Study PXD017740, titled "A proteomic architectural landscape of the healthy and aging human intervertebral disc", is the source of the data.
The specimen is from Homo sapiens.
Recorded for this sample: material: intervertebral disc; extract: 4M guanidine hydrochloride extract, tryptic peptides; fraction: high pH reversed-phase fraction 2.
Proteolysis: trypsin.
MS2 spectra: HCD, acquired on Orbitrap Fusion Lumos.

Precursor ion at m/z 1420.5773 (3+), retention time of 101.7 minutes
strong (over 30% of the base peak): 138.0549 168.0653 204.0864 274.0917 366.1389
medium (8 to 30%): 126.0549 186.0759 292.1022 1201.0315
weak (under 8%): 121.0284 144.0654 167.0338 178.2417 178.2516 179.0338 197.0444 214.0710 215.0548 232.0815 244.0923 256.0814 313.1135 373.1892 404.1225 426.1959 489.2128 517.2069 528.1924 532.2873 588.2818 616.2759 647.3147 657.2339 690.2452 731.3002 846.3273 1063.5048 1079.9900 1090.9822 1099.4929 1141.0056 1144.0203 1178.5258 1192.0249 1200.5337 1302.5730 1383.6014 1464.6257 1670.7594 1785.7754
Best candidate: no peptide assigned
Neutral mass: 4258.710 Da